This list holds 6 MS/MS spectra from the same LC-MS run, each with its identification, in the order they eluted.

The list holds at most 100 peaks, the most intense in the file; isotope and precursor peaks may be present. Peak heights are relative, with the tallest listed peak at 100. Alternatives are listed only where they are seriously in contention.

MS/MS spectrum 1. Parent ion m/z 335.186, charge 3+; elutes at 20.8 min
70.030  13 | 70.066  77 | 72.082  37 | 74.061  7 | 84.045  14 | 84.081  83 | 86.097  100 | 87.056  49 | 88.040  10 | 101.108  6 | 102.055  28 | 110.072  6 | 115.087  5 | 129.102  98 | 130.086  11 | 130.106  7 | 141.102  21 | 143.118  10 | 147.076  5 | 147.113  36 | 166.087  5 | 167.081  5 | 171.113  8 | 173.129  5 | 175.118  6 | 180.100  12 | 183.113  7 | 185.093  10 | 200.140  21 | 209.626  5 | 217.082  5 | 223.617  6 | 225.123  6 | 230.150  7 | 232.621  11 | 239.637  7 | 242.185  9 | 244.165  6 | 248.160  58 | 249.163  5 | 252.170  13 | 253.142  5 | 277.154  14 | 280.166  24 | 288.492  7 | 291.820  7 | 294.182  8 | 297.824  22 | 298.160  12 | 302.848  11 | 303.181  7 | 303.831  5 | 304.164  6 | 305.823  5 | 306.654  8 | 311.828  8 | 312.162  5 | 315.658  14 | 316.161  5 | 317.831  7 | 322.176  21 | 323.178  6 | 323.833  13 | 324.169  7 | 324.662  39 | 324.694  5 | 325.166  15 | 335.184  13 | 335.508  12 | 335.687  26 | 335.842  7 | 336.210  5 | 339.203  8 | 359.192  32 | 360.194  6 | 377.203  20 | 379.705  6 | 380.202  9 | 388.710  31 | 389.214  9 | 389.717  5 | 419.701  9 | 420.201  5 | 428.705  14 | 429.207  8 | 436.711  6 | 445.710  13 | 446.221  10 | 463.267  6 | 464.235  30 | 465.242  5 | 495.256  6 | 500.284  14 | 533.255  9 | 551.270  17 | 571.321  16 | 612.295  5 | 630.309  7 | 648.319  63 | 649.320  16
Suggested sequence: NLKPSSETK [99%]
Mods: none | Theoretical neutral mass: 1002.5346 Da | Bonds covered: 7 of 8 | Order not fixed by the main ion series: N1-L2
Interpreted peaks: 86.097 Imm-L/I | 129.102 y1-H2O | 84.081 Imm-K-NH3 | 70.066 Imm-P | 648.319 y6 | 248.160 y2 | 87.056 a1 | 324.662 y6(2+) | 147.113 y1 | 359.192 y3-H2O | 388.710 y7(2+) | 464.235 y4 | 102.055 Imm-E | 200.140 a2 | 377.203 y3 | 551.270 y5 | 649.320 y6 M+1 | 325.166 y6(2+) M+1 | 84.045 Imm-E-H2O | 315.658 y6-H2O(2+) | 335.184 precursor(3+) | 180.100 y3-H2O(2+) | 130.086 y1-NH3 | 232.621 y4(2+) | 185.093 PS internal | 446.221 y4-H2O | 389.214 y7(2+) M+1 | 380.202 y7-NH3(2+) | 242.185 LK internal | 533.255 y5-H2O | 339.203 b3-NH3 | 74.061 y1(2+) | 230.150 y2-H2O | 630.309 y6-H2O | 130.106 y1-H2O M+1 | 223.617 y4-H2O(2+) | 379.705 y7-H2O(2+) | 360.194 y3-H2O M+1 | 101.108 Imm-K | 249.163 y2 M+1 | 465.242 y4 M+1 | 167.081 PS-H2O internal | 316.161 y6-H2O(2+) M+1 | 389.717 y7(2+) M+2 | 217.082 SE internal

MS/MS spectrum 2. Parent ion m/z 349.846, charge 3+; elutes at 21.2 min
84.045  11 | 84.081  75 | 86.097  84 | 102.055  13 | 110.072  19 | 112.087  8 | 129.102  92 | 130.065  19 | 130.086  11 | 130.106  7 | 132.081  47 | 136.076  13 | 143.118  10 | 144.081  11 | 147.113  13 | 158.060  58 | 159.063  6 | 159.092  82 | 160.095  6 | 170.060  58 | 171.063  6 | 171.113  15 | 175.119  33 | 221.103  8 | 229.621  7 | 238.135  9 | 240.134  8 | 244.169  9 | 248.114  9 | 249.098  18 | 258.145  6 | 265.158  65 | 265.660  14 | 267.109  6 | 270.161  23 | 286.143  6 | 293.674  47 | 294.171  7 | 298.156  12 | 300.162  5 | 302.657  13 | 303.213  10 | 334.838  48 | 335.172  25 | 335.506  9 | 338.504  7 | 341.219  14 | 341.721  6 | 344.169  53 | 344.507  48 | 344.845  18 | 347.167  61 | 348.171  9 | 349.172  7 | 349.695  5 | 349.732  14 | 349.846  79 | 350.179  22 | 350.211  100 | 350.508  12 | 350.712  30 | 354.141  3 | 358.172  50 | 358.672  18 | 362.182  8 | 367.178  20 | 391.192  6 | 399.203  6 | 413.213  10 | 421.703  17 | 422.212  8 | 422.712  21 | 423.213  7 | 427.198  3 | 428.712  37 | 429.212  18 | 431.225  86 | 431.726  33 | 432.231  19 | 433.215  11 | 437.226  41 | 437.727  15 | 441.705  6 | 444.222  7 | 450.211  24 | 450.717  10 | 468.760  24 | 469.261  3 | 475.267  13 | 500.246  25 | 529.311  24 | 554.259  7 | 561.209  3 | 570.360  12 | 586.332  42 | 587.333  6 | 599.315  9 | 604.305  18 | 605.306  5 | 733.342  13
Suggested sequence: WKEEKGDR [99%]
Mods: none | Theoretical neutral mass: 1046.5145 Da | Bonds covered: 6 of 7 | Order not fixed by the main ion series: G6-D7
Interpreted peaks: 431.225 y7(2+) | 159.092 Imm-W | 349.846 precursor(3+) | 84.081 Imm-K-NH3 | 347.167 y3 | 344.169 precursor-NH3(3+) | 358.172 y6-H2O(2+) | 344.507 precursor-NH3(3+) M+1 | 175.119 y1 | 431.726 y7(2+) M+1 | 350.179 precursor(3+) M+1 | 422.712 y7-NH3(2+) | 367.178 y6(2+) | 432.231 y7(2+) M+2 | 358.672 y6-H2O(2+) M+1 | 604.305 y5 | 102.055 Imm-E | 302.657 y5(2+) | 733.342 y6 | 475.267 y4 | 298.156 b2-NH3 | 84.045 Imm-E-H2O | 238.135 y4(2+) | 348.171 y3 M+1 | 112.087 Imm-R-NH3 | 229.621 y4-NH3(2+) | 444.222 b3 | 423.213 y7-NH3(2+) M+1 | 160.095 Imm-W M+1 | 605.306 y5 M+1 | 427.198 b3-NH3

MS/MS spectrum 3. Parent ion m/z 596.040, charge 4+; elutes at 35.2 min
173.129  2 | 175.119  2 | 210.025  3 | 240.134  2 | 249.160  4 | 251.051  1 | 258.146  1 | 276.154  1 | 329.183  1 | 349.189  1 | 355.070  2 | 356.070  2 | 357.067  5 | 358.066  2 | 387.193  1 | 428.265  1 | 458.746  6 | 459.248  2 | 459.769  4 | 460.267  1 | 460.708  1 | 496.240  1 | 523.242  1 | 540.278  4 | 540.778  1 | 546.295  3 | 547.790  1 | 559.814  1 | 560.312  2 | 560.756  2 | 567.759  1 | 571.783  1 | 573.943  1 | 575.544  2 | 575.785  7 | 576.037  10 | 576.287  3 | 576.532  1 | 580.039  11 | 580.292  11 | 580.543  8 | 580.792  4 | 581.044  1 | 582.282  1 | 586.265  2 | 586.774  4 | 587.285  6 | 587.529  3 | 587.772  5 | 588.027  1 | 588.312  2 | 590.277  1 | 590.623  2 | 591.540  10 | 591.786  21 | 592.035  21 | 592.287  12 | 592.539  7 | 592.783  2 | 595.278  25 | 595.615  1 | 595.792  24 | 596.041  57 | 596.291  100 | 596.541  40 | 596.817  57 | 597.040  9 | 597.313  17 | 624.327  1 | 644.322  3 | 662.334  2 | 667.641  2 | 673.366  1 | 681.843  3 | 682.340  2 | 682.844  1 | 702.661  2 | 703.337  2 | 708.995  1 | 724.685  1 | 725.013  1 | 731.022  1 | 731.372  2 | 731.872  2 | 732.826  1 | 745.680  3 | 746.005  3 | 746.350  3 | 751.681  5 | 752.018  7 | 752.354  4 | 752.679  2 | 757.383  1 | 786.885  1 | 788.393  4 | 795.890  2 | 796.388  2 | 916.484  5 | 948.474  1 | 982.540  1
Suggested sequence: KEEEKM(ox)EVDEAEKKEEKEK [99%]
Mods: oxidation on M6 | Theoretical neutral mass: 2380.1316 Da | Bonds covered: 13 of 18 | Order not fixed by the main ion series: E4-K5, A11-E12, E15-K17
Interpreted peaks: 596.291 precursor(4+) M+1 | 596.041 precursor(4+) | 596.541 precursor(4+) M+2 | 591.786 precursor-NH3(4+) | 592.035 precursor-NH3(4+) M+1 | 592.287 precursor-NH3(4+) M+2 | 580.292 precursor-CH4SO(4+) M+1 | 580.039 precursor-CH4SO(4+) | 591.540 precursor-H2O(4+) | 580.543 precursor-CH4SO(4+) M+2 | 592.539 precursor-NH3(4+) M+3 | 752.018 y18(3+) M+1 | 751.681 y18(3+) | 752.354 y18(3+) M+2 | 459.769 y7(2+) | 580.792 precursor-CH4SO(4+) M+3 | 745.680 b18(3+) | 644.322 b5 | 681.843 y11(2+) | 682.340 y11(2+) M+1 | 731.372 y12(2+) | 796.388 y13(2+) M+1 | 731.872 y12(2+) M+1 | 795.890 y13(2+) | 702.661 b17(3+) | 662.334 y5 | 240.134 b2-H2O | 559.814 y9(2+) | 460.267 y7(2+) M+1 | 258.146 b2 | 682.844 y11(2+) M+2 | 573.943 b14(3+) | 387.193 b3 | 567.759 b9(2+) | 460.708 b7(2+) | 329.183 AEK internal | 786.885 y13-H2O(2+) | 276.154 y2 | 624.327 y10(2+)

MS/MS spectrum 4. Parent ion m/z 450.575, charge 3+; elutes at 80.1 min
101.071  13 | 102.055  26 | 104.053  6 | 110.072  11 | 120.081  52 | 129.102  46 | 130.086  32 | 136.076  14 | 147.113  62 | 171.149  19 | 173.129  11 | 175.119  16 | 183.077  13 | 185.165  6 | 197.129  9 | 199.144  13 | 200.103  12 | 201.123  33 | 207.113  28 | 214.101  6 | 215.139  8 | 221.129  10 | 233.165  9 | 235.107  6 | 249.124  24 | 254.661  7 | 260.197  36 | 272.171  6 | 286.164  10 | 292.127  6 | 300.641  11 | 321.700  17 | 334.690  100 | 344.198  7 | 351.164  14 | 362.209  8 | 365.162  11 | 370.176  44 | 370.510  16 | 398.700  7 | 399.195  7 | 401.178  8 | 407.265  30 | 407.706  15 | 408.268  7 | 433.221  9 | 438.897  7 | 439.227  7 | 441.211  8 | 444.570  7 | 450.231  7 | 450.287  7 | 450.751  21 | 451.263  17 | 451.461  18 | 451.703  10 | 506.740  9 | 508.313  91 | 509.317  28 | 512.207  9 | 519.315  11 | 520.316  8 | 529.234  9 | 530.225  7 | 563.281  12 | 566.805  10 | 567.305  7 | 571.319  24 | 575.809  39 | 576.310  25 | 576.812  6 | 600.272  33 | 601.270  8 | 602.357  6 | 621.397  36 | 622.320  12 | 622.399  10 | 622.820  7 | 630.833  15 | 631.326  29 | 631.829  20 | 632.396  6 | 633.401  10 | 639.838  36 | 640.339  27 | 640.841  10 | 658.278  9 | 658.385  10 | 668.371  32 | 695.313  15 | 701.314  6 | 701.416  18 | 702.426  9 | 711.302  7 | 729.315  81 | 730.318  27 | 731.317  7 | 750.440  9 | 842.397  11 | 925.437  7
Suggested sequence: AQREDELTFIK [99%]
Mods: none | Theoretical neutral mass: 1348.6987 Da | Bonds covered: 8 of 10 | Order not fixed by the main ion series: R3-D5
Interpreted peaks: 508.313 y4 | 729.315 b6 | 147.113 y1 | 120.081 Imm-F | 129.102 y1-H2O | 575.809 y9(2+) | 621.397 y5 | 260.197 y2 | 639.838 y10(2+) | 600.272 b5 | 130.086 y1-NH3 | 407.265 y3 | 631.326 y10-NH3(2+) | 509.317 y4 M+1 | 640.339 y10(2+) M+1 | 730.318 b6 M+1 | 102.055 Imm-E | 576.310 y9(2+) M+1 | 249.124 TF internal | 631.829 y10-NH3(2+) M+1 | 630.833 y10-H2O(2+) | 101.071 Imm-Q | 183.077 b2-NH3 | 200.103 b2 | 365.162 b6(2+) | 842.397 b7 | 300.641 b5(2+) | 221.129 TF-CO internal | 622.399 y5 M+1 | 566.805 y9-H2O(2+) | 640.841 y10(2+) M+2 | 529.234 QRED internal | 197.129 LT-H2O internal | 750.440 y6 | 401.178 RED internal | 215.139 LT internal | 601.270 b5 M+1 | 362.209 LTF internal | 344.198 LTF-H2O internal | 530.225 REDE internal | 731.317 b6 M+2 | 925.437 b8-H2O | 444.570 precursor-H2O(3+) | 408.268 y3 M+1 | 567.305 y9-H2O(2+) M+1 | 711.302 b6-H2O | 254.661 y4(2+) | 576.812 y9(2+) M+2 | 292.127 b5-NH3(2+)

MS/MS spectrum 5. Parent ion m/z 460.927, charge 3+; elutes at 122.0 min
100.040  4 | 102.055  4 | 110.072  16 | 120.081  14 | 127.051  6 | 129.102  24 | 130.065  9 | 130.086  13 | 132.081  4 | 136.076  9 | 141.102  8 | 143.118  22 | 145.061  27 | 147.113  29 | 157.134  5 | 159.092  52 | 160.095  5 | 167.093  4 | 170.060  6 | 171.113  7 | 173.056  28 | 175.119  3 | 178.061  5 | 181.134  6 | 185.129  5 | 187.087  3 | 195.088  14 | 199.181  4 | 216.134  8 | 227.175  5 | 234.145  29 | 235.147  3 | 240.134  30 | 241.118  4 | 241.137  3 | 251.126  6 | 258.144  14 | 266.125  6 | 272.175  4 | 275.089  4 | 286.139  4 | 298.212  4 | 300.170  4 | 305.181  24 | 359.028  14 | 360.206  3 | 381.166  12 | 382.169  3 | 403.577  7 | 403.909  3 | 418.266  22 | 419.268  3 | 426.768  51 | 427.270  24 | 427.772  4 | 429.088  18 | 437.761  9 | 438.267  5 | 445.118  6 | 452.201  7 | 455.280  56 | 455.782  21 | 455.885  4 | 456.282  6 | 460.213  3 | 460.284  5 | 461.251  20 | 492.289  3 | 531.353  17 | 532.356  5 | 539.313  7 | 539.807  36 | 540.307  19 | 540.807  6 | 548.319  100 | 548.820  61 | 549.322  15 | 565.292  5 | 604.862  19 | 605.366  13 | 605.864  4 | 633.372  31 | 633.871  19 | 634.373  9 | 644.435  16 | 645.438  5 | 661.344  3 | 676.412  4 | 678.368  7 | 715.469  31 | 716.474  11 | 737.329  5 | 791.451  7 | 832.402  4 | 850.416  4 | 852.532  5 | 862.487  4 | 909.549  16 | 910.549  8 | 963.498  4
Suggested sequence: N(deam)GLWGHALLLASK [99%]
Mods: deamidation on N1 | Theoretical neutral mass: 1379.7561 Da | Bonds covered: 12 of 12 | Order not fixed by the main ion series: none
Interpreted peaks: 548.319 y10(2+) | 548.820 y10(2+) M+1 | 455.280 y9(2+) | 159.092 Imm-W | 426.768 y8(2+) | 539.807 y10-NH3(2+) | 715.469 y7 | 633.372 y12(2+) | 234.145 y2 | 147.113 y1 | 173.056 b2 | 145.061 a2 | 427.270 y8(2+) M+1 | 305.181 y3 | 129.102 y1-H2O | 418.266 y4 | 143.118 GL-CO internal | 455.782 y9(2+) M+1 | 604.862 y11(2+) | 540.307 y10-NH3(2+) M+1 | 633.871 y12(2+) M+1 | 531.353 y5 | 110.072 Imm-H | 644.435 y6 | 909.549 y9 | 549.322 y10(2+) M+2 | 195.088 GH internal | 258.144 a3 | 130.086 y1-NH3 | 605.366 y11(2+) M+1 | 381.166 WGH internal | 716.474 y7 M+1 | 634.373 y12(2+) M+2 | 216.134 y2-H2O | 910.549 y9 M+1 | 539.313 y10-H2O(2+) | 452.201 WGHA internal | 403.577 y11(3+) | 171.113 GL internal | 540.807 y10-NH3(2+) M+2 | 456.282 y9(2+) M+2 | 266.125 GHA internal | 227.175 LL internal | 852.532 y8 | 737.329 b7 | 185.129 AL internal | 160.095 Imm-W M+1 | 532.356 y5 M+1 | 157.134 AL-CO internal | 645.438 y6 M+1 | 605.864 y11(2+) M+2 | 286.139 b3 | 199.181 LL-CO internal | 427.772 y8(2+) M+2 | 850.416 b8 | 272.175 LW-CO internal | 963.498 b9 | 167.093 GH-CO internal | 300.170 LW internal | 832.402 b8-H2O | 298.212 ALL internal | 419.268 y4 M+1 | 403.909 y11(3+) M+1 | 382.169 WGH internal M+1 | 235.147 y2 M+1

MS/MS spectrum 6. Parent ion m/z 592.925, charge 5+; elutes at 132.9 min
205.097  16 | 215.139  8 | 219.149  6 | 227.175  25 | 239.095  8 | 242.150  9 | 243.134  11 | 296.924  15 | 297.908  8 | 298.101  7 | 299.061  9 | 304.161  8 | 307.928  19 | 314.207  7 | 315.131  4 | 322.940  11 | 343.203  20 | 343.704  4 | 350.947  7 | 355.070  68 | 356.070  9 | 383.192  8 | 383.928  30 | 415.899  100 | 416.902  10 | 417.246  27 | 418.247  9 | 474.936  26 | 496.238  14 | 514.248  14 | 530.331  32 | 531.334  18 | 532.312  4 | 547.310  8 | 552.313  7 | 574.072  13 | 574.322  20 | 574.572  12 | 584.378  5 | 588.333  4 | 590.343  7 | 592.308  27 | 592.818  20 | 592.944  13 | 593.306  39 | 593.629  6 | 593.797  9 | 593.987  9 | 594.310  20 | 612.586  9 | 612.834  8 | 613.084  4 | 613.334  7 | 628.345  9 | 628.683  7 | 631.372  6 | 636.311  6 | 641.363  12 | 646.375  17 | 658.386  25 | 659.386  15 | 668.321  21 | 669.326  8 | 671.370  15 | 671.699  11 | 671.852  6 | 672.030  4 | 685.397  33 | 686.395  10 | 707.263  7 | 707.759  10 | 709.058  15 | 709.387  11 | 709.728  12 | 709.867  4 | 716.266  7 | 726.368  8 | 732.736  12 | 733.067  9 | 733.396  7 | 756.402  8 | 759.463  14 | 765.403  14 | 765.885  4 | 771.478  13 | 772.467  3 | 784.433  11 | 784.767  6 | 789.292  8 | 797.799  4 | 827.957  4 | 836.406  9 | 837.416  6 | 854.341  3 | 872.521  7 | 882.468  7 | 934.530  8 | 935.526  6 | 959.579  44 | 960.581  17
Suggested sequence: SPESLPGPALEDIAIKWEDKVPGLKDR [90%]
Mods: none | Theoretical neutral mass: 2959.5655 Da | Bonds covered: 11 of 26 | Order not fixed by the main ion series: S1-L5, P6-G7, D12-I13, A14-K16, W17-K20, G23-R27
Interpreted peaks: 685.397 y6 | 668.321 b7 | 343.203 y6(2+) | 709.058 y18(3+) | 671.370 y17(3+) | 496.238 b5-H2O | 514.248 b5 | 709.728 y18(3+) M+2 | 732.736 y19(3+) | 709.387 y18(3+) M+1 | 671.699 y17(3+) M+1 | 686.395 y6 M+1 | 628.345 y16(3+) | 836.406 b9 | 733.067 y19(3+) M+1 | 669.326 b7 M+1 | 726.368 b20(3+) | 628.683 y16(3+) M+1 | 552.313 y14(3+) | 733.396 y19(3+) M+2 | 837.416 b9 M+1 | 671.852 y11(2+) | 343.704 y6(2+) M+1 | 672.030 y17(3+) M+2 | 827.957 y14(2+) | 588.333 y5

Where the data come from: The sample was obtained from Homo sapiens. Dissociation method: HCD.